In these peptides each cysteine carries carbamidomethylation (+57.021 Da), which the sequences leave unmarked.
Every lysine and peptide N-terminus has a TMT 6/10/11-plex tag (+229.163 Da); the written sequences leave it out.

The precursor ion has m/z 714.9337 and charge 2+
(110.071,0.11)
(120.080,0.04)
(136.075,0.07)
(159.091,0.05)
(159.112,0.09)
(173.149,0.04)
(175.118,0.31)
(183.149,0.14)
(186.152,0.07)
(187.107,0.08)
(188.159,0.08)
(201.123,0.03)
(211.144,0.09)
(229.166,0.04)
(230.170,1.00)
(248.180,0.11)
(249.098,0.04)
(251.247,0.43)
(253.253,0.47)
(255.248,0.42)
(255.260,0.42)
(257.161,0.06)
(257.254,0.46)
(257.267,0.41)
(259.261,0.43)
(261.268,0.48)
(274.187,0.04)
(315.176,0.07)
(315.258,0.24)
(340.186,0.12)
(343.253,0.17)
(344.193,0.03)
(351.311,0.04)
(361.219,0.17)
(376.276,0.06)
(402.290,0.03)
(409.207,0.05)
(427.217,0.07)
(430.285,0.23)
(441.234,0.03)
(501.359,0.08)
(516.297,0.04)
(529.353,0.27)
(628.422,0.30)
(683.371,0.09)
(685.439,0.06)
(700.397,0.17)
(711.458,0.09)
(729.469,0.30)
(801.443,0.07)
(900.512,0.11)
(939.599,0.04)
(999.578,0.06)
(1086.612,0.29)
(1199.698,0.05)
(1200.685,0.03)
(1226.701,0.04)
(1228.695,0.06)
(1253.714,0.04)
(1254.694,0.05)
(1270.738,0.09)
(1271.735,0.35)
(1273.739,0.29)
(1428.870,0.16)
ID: ISVVTPIESVR (prob. 99%)
Molecular formula: C61[13C]4H114N15[15N]O19 | Monoisotopic mass: 1427.8551 Da | Error: -1.6 ppm | Explained intensity: 42% | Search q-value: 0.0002 | Organism: Mytilus galloprovincialis | Measured neutral mass: 1427.853 Da
Matched peaks: intact tag 230.170; y1 175.118; b5 729.469; b4 628.422; y10 1086.612; b3 529.353; a1 315.258; b2 430.285; b1 343.253; y6 700.397; y3 361.219; internal-PIE 340.186; y8 900.512; b5-H2O 711.458; y6-NH3 683.371; a3 501.359; internal-PIES 427.217; y7 801.443; y2-NH3 257.161; y9 999.578; y2 274.187; b7 939.599; internal-TPIE 441.234; y3-NH3 344.193; a2 402.290

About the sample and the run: The sample under study is from Mytilus galloprovincialis. Sample conditions: material: oocytes; multiplexed conditions: seawater control, DMSO 1.5 M, ethylene glycol 1.5 M, each cryoprotectant with flash freezing or monitored slow freezing; fraction: 5. The digesting enzyme was trypsin. Source instrument: LTQ Orbitrap Elite.